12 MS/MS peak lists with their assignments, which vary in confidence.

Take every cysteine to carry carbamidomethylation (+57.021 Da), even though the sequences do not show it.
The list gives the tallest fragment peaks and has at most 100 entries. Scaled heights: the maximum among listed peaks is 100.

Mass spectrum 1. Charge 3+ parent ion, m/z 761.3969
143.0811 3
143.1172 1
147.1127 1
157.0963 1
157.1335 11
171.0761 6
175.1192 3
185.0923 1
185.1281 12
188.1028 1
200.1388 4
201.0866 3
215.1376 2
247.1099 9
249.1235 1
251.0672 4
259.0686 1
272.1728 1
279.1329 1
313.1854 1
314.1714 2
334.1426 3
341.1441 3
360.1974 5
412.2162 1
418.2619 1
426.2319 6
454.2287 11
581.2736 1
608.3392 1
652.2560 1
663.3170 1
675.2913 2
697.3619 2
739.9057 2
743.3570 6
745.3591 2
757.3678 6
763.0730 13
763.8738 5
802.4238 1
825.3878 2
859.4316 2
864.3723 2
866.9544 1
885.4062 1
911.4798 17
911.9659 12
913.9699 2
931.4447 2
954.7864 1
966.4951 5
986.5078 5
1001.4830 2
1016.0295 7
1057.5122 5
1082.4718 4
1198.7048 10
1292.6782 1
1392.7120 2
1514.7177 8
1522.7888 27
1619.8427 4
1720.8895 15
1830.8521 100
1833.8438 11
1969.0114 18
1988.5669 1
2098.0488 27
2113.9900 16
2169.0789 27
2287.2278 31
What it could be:
  IAEFTTNLTEEEEK[Methyl]SKSLAK (prob. 0.35)
  IAEFTTNLTEEEEKSK[Methyl]SLAK (prob. 0.30)
  IAEFTTNLTE[Methyl]EEEKSKSLAK (prob. 0.05)
  IAEFTTNLTEE[Methyl]EEKSKSLAK (prob. 0.05)
Neutral mass: 2281.169 Da
Peaks accounted for for the first candidate:
2169.08  y19
2098.05  y18
1969.01  y17
911.48  y16(2+)
1720.89  y15
185.13  b2
157.13  a2
200.14  y2-18
1619.84  y14
314.17  b3
825.39  b14(2+)
1392.71  y12
147.11  y1
418.26  y4

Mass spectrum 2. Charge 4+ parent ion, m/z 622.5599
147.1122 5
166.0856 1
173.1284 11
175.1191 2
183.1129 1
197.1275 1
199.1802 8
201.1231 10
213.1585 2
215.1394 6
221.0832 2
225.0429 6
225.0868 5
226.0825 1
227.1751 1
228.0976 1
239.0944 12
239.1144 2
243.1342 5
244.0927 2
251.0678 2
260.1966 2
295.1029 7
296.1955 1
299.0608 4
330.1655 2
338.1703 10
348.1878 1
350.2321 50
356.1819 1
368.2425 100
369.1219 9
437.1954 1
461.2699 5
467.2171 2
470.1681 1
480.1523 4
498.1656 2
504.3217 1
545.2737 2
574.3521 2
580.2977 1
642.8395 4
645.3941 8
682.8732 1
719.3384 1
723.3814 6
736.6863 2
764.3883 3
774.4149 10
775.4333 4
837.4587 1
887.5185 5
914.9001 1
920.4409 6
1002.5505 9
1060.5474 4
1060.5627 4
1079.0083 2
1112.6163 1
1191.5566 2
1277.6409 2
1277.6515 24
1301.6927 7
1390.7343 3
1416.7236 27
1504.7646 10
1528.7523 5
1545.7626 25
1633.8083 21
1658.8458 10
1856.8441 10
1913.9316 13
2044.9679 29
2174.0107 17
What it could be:
  ISIEMN[Ammonia-loss]GTLEDQLSHLKQYER (prob. 0.70)
Neutral mass: 2486.210 Da
Peaks accounted for:
2044.97  y17
1416.72  y11
1545.76  y12
2174.01  y18
1913.93  y16
173.13  a2
201.12  b2
1658.85  y13
1301.69  y10
723.38  y5
642.84  y10-17(2+)
1060.55  y8
1079.01  y18-17(2+)
175.12  y1
330.17  internal SIE
183.11  b2-18
296.20  b3-18

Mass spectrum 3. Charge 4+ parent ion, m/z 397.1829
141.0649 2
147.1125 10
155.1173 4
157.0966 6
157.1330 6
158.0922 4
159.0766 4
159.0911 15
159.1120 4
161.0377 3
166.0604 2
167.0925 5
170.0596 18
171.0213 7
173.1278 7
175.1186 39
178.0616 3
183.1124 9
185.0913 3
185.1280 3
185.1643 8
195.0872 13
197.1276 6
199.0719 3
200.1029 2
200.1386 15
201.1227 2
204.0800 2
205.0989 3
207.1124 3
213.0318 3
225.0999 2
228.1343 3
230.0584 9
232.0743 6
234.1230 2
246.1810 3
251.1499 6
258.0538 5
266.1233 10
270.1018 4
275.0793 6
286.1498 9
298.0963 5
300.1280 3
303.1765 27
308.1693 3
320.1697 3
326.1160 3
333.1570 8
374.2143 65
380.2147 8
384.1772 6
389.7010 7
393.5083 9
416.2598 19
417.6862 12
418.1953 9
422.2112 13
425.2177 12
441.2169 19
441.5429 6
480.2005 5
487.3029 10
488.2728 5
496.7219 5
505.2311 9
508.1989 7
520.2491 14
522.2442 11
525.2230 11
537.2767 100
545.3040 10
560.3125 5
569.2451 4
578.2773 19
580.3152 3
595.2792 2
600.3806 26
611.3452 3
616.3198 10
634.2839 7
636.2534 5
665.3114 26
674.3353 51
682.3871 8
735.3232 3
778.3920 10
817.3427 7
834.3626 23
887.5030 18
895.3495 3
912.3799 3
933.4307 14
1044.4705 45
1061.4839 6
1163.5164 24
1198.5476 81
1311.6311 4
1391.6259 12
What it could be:
  CNIHQVCHYAQR (prob. 0.99)
Error: -0.8 ppm | Neutral mass: 1584.702 Da
Peaks accounted for:
537.28  y4
1198.55  y9
374.21  y3
674.34  y5
1044.47  y8-17
175.12  y1
303.18  y2
834.36  y6
200.14  internal NI-28
933.43  y7
520.25  y4-17
417.69  y6(2+)
525.22  b4
266.12  internal HQ
286.15  y2-17
817.34  y6-17
508.20  b4-17
251.15  internal IH
1061.48  y8
275.08  b2
636.25  b5-17
258.05  b2-17
298.10  internal CH
1311.63  y10
158.09  y1-17
270.10  internal CH-28
912.38  b7
735.32  b6-17
228.13  internal NI
895.35  b7-17
200.10  internal AQ

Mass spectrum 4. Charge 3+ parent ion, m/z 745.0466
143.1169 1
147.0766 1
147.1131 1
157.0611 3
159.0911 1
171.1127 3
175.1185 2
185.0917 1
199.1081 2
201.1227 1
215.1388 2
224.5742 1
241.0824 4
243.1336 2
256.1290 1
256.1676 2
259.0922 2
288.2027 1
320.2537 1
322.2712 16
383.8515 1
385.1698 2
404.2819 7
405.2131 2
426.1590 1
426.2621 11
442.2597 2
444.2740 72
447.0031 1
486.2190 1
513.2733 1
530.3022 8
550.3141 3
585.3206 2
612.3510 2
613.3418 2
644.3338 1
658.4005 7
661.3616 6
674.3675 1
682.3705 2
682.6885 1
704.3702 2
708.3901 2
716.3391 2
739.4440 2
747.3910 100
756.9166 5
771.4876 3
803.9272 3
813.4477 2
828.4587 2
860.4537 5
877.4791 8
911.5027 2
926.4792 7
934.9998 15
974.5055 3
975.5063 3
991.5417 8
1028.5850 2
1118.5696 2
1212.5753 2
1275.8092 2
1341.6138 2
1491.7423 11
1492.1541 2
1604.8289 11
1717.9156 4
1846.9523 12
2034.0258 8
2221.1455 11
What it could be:
  MGPTELLIEME[Methyl]DWKGDKVK (prob. 0.10)
  MGPTELLIEMEDWK[Methyl]GDKVK (prob. 0.10)
  MGPTELLIEMEDWKGDK[Methyl]VK (prob. 0.10)
Neutral mass: 2232.118 Da
Peaks accounted for for the first candidate:
1846.95  y15
1491.74  y12
1604.83  y13
1717.92  y14
974.51  y16(2+)
1118.57  y9
159.09  W immonium
147.11  y1

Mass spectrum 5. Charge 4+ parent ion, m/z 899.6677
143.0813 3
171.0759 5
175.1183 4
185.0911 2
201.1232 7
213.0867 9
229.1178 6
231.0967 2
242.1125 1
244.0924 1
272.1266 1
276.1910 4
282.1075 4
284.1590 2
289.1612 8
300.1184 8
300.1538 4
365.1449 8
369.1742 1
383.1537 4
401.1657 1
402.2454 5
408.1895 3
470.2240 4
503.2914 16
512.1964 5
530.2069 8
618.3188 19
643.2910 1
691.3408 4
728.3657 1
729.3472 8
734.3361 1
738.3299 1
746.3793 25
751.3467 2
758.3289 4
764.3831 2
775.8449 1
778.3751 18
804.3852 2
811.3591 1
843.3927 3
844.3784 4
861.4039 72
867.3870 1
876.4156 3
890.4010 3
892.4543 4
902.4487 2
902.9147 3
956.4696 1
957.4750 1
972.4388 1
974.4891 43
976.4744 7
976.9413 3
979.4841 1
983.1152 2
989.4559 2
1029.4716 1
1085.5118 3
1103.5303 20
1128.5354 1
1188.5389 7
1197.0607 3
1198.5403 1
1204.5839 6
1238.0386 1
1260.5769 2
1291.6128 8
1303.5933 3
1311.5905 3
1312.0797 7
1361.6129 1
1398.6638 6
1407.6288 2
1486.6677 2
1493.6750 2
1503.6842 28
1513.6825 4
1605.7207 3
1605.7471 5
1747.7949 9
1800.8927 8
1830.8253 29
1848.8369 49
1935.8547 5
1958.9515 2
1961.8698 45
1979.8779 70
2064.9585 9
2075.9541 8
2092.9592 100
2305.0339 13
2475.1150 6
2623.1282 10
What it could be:
  DIASTPHELYRN[Deamidated]DYATMLPDSTEIDQDTINR (prob. 0.90)
Error: -0.1 ppm | Neutral mass: 3594.642 Da
Peaks accounted for:
2092.96  b18
861.40  y7
1979.88  b17
1848.84  b16
1961.87  b17-18
974.49  y8
1830.83  b16-18
1503.68  y13
746.38  y6
1103.53  y9
618.32  y5
503.29  y4
2305.03  b20
1747.79  b15
213.09  internal PD
2064.96  y18-18
729.35  y6-17
289.16  y2
300.12  internal PDS
530.21  internal PDSTE
1291.61  y11
201.12  a2
1204.58  y10
229.12  b2
2475.12  b22-18
1398.66  b12
402.25  y3
282.11  internal PDS-18
844.38  y7-17
175.12  y1
470.22  b5-18
300.15  b3
1513.68  b13
1085.51  y9-18
1311.59  b23(2+)
843.39  y7-18
185.09  internal PD-28
1486.67  y13-17
231.10  internal TE
643.29  internal PDSTEI
244.09  internal DQ
401.17  internal PDST
957.48  y8-18 isotope
956.47  y8-18
369.17  b4-18
728.37  y6-18

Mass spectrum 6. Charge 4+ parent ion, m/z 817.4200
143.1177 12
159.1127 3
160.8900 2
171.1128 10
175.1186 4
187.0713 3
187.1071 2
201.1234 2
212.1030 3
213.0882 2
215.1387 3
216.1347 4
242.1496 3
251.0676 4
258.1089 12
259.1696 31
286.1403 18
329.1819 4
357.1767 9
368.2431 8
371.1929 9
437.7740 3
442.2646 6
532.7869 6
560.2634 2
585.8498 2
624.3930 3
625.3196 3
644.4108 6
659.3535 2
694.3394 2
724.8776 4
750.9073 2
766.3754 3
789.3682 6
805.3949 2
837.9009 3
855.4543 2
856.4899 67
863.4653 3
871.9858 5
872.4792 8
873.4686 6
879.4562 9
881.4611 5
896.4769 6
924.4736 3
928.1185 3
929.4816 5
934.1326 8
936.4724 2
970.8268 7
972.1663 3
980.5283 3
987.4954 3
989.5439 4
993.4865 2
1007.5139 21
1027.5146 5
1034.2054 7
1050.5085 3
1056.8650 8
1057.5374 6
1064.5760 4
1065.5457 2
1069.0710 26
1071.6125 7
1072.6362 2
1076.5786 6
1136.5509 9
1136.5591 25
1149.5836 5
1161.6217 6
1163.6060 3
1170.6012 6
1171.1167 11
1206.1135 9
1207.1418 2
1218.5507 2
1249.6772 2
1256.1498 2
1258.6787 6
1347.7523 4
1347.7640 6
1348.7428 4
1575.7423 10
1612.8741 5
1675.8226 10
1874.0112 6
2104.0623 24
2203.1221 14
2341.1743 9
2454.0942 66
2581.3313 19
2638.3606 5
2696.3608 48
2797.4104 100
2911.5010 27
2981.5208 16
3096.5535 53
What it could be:
  VADALTN[Deamidated]AVAHVDDMPNALSALSDLHAHKLR (prob. 0.85)
Error: -0.1 ppm | Neutral mass: 3265.651 Da
Peaks accounted for:
2797.41  y26
3096.55  y29
2696.36  y25
2104.06  y19
2581.33  y24
286.14  b3
2981.52  y28
2203.12  y20
258.11  internal ADA
143.12  a2
171.11  b2
1206.11  y22(2+)
371.19  internal ADAL
357.18  b4
970.83  y27(3+)
1170.60  y21(2+)
1874.01  y17
871.99  y16(2+)
1347.75  y12
175.12  y1
329.18  a4
242.15  internal AVA
1163.61  b12
624.39  y5
863.47  y16-17(2+)
437.77  y7(2+)

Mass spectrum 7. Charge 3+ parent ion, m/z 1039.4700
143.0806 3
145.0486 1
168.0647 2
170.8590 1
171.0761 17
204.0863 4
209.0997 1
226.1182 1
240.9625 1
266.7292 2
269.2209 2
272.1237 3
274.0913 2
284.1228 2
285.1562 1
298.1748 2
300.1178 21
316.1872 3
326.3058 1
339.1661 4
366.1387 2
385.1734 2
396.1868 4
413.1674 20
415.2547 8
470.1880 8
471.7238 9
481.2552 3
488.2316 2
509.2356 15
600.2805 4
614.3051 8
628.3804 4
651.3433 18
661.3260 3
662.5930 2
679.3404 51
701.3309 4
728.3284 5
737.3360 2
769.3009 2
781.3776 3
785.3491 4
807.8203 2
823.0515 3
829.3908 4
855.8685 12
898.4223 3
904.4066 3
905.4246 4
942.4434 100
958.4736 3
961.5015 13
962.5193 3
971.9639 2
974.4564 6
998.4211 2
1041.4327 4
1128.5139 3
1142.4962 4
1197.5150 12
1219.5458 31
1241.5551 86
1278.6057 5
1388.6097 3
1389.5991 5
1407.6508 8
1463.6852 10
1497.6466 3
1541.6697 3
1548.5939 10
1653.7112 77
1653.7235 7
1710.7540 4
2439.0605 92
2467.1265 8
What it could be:
  GLP[Oxidation]GP[Oxidation]PGAPGP[Oxidation]QGFQGP[Oxidation]P[Oxidation]GEP[Oxidation]GEP[Oxidation]GASGPMGPR (prob. 0.40)
Neutral mass: 3115.388 Da
Peaks accounted for:
942.44  y10
1241.56  y13
1653.71  y17
679.34  b8
300.12  internal P[Oxidation]GE
413.17  internal P[Oxidation]P[Oxidation]GE
651.34  a8
171.08  internal P[Oxidation]G
509.24  internal P[Oxidation]GP[Oxidation]PGA
855.87  y18(2+)
1463.69  b16
471.72  y10(2+)
614.31  y6
470.19  internal P[Oxidation]GEP[Oxidation]G
1278.61  b14
396.19  internal PGP[Oxidation]Q
1142.50  y23(2+)
701.33  y7
829.39  y9
339.17  internal P[Oxidation]PGA
1128.51  y12
661.33  b8-18
143.08  internal P[Oxidation]G-28
1388.61  y29(2+)
284.12  internal P[Oxidation]GP[Oxidation]
226.12  internal PGA

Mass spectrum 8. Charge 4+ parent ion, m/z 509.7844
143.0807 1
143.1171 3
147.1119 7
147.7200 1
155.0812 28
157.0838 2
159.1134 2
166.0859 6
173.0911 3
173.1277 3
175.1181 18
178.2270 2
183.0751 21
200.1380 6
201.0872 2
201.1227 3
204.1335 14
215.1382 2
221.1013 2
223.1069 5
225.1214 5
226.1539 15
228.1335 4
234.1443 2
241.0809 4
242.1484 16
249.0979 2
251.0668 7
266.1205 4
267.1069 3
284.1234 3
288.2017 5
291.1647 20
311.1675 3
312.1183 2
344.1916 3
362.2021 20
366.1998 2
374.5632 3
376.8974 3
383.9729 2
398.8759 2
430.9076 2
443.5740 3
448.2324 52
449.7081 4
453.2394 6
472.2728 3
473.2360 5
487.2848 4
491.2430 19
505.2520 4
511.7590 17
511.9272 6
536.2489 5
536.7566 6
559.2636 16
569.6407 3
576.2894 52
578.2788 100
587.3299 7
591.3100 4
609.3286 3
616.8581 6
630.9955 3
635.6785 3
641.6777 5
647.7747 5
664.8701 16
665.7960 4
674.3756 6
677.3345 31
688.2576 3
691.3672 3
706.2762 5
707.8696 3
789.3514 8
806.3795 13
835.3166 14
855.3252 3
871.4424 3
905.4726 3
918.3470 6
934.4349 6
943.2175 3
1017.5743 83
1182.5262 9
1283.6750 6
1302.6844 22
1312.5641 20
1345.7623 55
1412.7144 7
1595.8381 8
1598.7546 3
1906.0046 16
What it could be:
  IQAKPKPKPNQN[Deamidated]LSEASGK (prob. 0.95)
Error: +1.1 ppm | Neutral mass: 2035.108 Da
Peaks accounted for:
578.28  y6
1345.76  b12
677.33  y13-17(2+)
291.16  y3
362.20  y4
491.24  y5
242.15  b2
1906.00  y18-17
664.87  b12-17(2+)
204.13  y2
806.38  y8
1595.84  y15
789.35  y8-17
147.11  y1
934.43  y9
473.24  y5-18
225.12  b2-17
641.68  y18(3+)
173.09  y4-17(2+)
344.19  y4-18

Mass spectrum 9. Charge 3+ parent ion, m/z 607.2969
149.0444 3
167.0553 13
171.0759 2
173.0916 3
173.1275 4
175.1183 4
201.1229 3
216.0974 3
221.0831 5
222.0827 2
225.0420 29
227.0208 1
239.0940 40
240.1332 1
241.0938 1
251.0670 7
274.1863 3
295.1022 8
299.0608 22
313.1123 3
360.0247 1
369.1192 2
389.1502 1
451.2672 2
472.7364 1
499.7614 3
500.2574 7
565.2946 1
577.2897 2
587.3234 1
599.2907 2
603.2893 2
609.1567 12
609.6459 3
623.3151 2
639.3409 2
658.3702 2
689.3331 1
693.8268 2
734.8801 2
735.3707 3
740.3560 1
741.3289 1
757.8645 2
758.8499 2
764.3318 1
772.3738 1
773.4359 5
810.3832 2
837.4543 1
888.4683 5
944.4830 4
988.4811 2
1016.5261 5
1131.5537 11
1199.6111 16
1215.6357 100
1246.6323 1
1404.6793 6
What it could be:
  VTSQCLDQN[Deamidated]GHKLYR (prob. 0.99)
Error: +0.3 ppm | Neutral mass: 1818.869 Da
Peaks accounted for:
1131.55  y9
500.26  y8-17(2+)
1404.68  y11
1016.53  y8
888.47  y7
773.44  y6
173.13  a2
175.12  y1
201.12  b2
757.86  y12-18(2+)
451.27  y3
693.83  y11-18(2+)
810.38  y13(2+)
689.33  b6

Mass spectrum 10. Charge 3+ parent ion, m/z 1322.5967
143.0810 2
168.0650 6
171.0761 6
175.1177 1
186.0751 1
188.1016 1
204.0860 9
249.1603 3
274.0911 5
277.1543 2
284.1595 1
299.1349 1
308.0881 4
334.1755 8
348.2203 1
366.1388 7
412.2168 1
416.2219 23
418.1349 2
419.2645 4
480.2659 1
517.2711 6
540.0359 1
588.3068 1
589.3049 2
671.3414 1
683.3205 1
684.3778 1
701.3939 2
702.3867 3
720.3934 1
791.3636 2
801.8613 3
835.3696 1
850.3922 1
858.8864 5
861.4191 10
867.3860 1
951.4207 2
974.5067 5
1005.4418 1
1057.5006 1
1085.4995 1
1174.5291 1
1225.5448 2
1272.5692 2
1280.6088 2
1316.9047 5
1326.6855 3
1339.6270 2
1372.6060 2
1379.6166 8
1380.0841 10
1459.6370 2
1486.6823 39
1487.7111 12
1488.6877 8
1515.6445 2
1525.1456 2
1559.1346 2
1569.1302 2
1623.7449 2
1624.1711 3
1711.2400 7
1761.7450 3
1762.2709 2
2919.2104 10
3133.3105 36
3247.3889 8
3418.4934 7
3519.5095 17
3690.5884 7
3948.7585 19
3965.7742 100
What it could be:
  LYGITTALSQCPQGHNYCSVNN[Deamidated]GGCTHLCLATPGSR (prob. 0.85)
Error: -0.8 ppm | Neutral mass: 3964.768 Da
Peaks accounted for:
3965.77  prec
1486.68  y14
3133.31  y28
416.22  y4
3519.51  y32
861.42  y8
334.18  b3
3247.39  b29-18
1379.62  y25(2+)
3418.49  y31
517.27  y5
1316.90  prec-17(3+)
974.51  y9
1624.17  b29-18(2+)
702.39  b7-18
249.16  a2
277.15  b2
701.39  y7
951.42  y18(2+)
1459.64  y26(2+)
588.31  y6
1174.53  b21-17(2+)
720.39  b7
175.12  y1
684.38  y7-17

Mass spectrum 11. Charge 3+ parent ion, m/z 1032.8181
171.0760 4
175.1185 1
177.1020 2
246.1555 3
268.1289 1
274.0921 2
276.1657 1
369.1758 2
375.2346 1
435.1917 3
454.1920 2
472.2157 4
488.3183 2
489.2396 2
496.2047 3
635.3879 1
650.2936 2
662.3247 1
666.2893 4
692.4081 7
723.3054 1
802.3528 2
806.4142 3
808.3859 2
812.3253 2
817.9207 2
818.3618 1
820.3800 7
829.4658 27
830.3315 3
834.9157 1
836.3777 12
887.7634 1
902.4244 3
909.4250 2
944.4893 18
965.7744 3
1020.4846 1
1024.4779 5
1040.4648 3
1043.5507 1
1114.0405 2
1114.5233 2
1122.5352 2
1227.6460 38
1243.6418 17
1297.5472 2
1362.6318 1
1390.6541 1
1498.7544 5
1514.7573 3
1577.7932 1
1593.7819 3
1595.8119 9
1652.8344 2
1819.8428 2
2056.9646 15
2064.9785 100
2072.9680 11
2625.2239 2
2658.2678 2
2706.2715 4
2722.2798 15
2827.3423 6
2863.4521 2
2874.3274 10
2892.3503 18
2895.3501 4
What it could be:
  GFP[Oxidation]GPP[Oxidation]GP[Oxidation]DGLP[Oxidation]GSM[Oxidation]GPP[Oxidation]GTPSVDHGFLVTR (prob. 0.60)
  GFP[Oxidation]GPP[Oxidation]GP[Oxidation]DGLP[Oxidation]GSMGP[Oxidation]P[Oxidation]GTPSVDHGFLVTR (prob. 0.10)
Neutral mass: 3095.432 Da
Peaks accounted for for the first candidate:
1227.65  y11
829.47  y7
944.49  y8
2892.35  y29
2056.96  y20
2722.28  y27
2874.33  y29-18
1595.81  y15
692.41  y6
1498.75  y14
171.08  internal P[Oxidation]G
472.22  b5
496.20  internal PP[Oxidation]GP[Oxidation]D
1040.46  b11
1652.83  y16
177.10  a2
2625.22  y26
1114.04  y22(2+)
488.32  y4
369.18  internal PP[Oxidation]GT
817.92  y16-18(2+)
2658.27  y27-64
276.17  y2
1577.79  y15-18
635.39  y5
268.13  internal P[Oxidation]GP
1020.48  y20-17(2+)
175.12  y1
1043.55  y9
375.23  y3

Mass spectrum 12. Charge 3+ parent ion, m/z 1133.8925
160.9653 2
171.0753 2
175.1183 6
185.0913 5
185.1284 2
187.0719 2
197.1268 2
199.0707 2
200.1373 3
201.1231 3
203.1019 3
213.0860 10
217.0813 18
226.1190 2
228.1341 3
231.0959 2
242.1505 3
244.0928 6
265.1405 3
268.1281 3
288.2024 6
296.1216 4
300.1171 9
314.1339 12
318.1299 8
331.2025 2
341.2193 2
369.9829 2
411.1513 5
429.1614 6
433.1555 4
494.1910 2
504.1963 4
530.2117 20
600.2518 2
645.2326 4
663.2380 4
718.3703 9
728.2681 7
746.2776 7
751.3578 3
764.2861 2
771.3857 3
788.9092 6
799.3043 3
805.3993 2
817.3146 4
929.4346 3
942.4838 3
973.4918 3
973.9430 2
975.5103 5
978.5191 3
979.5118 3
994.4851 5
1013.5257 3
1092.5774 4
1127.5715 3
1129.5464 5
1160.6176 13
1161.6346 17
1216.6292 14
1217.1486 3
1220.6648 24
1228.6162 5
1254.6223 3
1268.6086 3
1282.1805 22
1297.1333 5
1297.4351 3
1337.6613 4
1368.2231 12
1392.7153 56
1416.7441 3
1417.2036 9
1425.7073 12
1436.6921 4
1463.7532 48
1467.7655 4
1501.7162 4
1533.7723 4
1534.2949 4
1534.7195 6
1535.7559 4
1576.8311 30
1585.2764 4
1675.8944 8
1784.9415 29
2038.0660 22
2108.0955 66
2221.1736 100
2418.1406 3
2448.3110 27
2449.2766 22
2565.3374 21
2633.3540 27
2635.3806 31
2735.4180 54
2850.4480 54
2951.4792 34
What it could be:
  ETTDTDTADQ[Deamidated]VIASFKVLAGDKNFITAEELR (prob. 0.75)
  ETTDTDTADQVIASFKVLAGDKNFITAEELR selected as M+1 (prob. 0.15)
Neutral mass: 3398.656 Da
Peaks accounted for for the first candidate:
1392.72  y12
1463.75  y13
1576.83  y14
1220.66  y10
2038.07  y18
2565.34  y23
530.21  b5-18
314.13  b3-18
213.09  b2-18
300.12  internal TTD-18
718.37  y6
1675.89  y15
318.13  internal TTD
746.28  b7-18
244.09  internal AGD
429.16  b4-18
288.20  y2
175.12  y1
788.91  y14(2+)
817.31  b8-18
645.23  b6-18
1585.28  y29(2+)
433.16  internal TDTD
663.24  b6
1092.58  y9
203.10  a2
1217.15  y22-17(2+)
978.52  y8
242.15  internal LAG
341.22  internal VLAG
231.10  b2
764.29  b7

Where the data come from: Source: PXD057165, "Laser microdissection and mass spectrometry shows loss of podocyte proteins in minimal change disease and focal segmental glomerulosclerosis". Sample species: Homo sapiens. Digested with trypsin. Analysis was carried out on Q Exactive.